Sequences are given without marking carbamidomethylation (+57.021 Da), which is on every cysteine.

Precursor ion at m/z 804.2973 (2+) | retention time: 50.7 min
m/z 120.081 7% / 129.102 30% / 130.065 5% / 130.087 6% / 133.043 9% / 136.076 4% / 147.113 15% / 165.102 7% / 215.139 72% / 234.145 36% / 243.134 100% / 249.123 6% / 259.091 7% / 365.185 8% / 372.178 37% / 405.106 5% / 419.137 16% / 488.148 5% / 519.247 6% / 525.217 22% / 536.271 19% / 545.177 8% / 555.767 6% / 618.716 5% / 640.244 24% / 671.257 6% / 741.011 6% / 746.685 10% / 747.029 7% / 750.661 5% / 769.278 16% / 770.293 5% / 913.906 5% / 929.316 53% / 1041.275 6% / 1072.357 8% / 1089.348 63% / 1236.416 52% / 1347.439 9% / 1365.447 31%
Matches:
1) LEEFCCEDCMSK (0.99)
Elemental formula: C63H98N16O25S4; Calculated mass: 1606.5772 Da; Taxon: Homo sapiens; Precursor neutral mass: 1606.580 Da
Ions assigned:
m/z 120.081 7% = imm(F) / 129.102 30% = y1-H2O / 130.065 5% = n/a / 130.087 6% = y1-NH3 / 133.043 9% = imm(C(cam)) / 136.076 4% = n/a / 147.113 15% = y1 / 165.102 7% = n/a / 215.139 72% = a2 / 234.145 36% = y2 / 243.134 100% = b2 / 249.123 6% = n/a / 259.091 7% = internal EE / 365.185 8% = y3 / 372.178 37% = b3 / 405.106 5% = internal CED / 419.137 16% = n/a / 488.148 5% = n/a / 519.247 6% = b4 / 525.217 22% = y4 / 536.271 19% = n/a / 545.177 8% = y8 2+ / 555.767 6% = n/a / 618.716 5% = y9 2+ / 640.244 24% = y5 / 671.257 6% = n/a / 741.011 6% = n/a / 746.685 10% = n/a / 747.029 7% = n/a / 750.661 5% = n/a / 769.278 16% = y6 / 770.293 5% = n/a / 913.906 5% = n/a / 929.316 53% = y7 / 1041.275 6% = n/a / 1072.357 8% = n/a / 1089.348 63% = y8 / 1236.416 52% = y9 / 1347.439 9% = y10-H2O / 1365.447 31% = y10

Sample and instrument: organism=Homo sapiens. Sample conditions: material: peripheral blood mononuclear cell nuclear extract; treatment: none (nuclear proteome); extract: nuclear extract, FASP digest; method: label-free, SAX fractionation; fraction: SAX pH 4. Digestion: trypsin. The technique used to fragment the peptides was HCD.